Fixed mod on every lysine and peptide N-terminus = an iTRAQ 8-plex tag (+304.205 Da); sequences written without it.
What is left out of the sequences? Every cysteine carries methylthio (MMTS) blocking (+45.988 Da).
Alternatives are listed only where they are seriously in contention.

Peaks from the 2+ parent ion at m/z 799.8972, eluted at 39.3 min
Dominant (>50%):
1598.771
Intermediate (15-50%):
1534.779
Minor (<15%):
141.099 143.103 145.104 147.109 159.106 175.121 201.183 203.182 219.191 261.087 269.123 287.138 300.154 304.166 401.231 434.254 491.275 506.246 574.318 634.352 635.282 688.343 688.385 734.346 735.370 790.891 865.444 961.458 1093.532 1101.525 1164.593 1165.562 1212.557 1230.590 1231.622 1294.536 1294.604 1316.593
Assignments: 175.121 = y1, 304.166 = y2, 506.246 = y4, 635.282 = y5, 734.346 = y6, 434.254 = b1, 491.275 = b2, 865.444 = b5, 1093.532 = b7, 1164.593 = b8, 287.138 = y2-NH3, 574.318 = b3-CH4SO, 790.891 = p-H2O(2+)
Potential peptides:
* EGM(ox)NIVEAMER [very high]
Modifications: oxidation on M3; Calculated mass: 1597.7747 Da; Precursor mass error: +3.2 ppm; Share of listed intensity explained: 18%; Backbone bonds with an ion: 8 of 10; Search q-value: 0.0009; Precursor neutral mass: 1597.780 Da

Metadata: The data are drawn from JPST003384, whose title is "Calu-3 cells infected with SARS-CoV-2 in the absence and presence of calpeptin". The specimen is from Homo sapiens. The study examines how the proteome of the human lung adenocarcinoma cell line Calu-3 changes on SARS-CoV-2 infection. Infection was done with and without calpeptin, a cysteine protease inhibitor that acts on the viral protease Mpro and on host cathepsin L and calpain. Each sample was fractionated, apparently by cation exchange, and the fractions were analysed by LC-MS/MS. Sample details: strain: Calu-3; material: cells. The proteins underwent trypsin digestion. Spectrometer: TripleTOF 5600.